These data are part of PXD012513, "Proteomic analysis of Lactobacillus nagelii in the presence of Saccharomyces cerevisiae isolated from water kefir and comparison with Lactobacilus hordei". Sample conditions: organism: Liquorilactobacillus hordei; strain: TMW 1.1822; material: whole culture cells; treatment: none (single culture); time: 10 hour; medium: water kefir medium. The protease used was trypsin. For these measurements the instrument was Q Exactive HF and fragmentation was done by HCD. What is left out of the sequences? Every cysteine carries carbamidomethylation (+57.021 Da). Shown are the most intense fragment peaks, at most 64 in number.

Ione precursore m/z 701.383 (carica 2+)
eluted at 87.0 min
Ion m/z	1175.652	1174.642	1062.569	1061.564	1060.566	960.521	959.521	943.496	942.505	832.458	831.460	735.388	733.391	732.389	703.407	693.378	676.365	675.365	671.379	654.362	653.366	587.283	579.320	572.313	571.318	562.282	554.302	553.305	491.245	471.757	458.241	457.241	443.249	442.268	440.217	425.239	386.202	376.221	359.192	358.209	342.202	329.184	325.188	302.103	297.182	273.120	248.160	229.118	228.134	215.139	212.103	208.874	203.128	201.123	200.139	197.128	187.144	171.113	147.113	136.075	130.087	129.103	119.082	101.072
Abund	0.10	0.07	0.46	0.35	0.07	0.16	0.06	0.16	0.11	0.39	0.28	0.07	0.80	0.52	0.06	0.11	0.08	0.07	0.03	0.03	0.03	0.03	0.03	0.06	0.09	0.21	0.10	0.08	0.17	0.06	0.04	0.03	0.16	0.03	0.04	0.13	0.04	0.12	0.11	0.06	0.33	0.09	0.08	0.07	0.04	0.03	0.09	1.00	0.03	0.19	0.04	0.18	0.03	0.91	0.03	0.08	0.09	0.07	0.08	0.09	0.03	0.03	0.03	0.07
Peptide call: DLLTQVGLADQTK - 99%
Calculated mass: 1400.7511 Da; Backbone bonds with an ion: 11 of 12; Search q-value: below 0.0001; From protein: ABC transporter ATP-binding protein (BSQ49_00855, A0A3S6QRM8); Protein's organism: Liquorilactobacillus hordei; Neutral mass: 1400.751 Da
Peak labels: 147.113 is y1, 248.160 is y2, 376.221 is y3, 491.245 is y4, 562.282 is y5, 675.365 is y6, 732.389 is y7, 831.460 is y8, 959.521 is y9, 1060.566 is y10, 229.118 is b2, 342.202 is b3, 443.249 is b4, 571.318 is b5, 129.103 is y1-18, 130.087 is y1-17, 358.209 is y3-18, 359.192 is y3-17, 329.184 is y6-18^2+, 471.757 is y9-17^2+, 425.239 is b4-18, 553.305 is b5-18, 201.123 is a2, 171.113 is int GL, 187.144 is int LT-28, 197.128 is int LT-18, 200.139 is int QV-28, 215.139 is int LT, 228.134 is int QV, 386.202 is int TQVG, 442.268 is int LTQV, 101.072 is imm. Q